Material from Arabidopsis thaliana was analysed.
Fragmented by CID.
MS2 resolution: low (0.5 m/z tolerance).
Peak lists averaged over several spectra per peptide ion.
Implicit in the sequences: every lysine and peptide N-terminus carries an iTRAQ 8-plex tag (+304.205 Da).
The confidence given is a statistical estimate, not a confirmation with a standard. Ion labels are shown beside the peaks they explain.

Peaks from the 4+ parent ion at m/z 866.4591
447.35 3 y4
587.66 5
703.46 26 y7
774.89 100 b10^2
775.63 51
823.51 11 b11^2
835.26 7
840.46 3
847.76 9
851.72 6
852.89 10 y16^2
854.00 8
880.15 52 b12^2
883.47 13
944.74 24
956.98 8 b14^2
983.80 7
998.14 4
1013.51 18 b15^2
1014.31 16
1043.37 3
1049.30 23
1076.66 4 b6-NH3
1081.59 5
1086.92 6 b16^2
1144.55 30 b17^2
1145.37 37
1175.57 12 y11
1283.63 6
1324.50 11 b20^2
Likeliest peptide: QLRPYMENIVPLPGIFDPDFIAANQGSR - probable
Monoisotopic mass: 3461.8072 Da | Share of listed intensity explained: 56% | Protein: Inositol-3-phosphate synthase isozyme 1 (IPS1, P42801) | Location: 167-194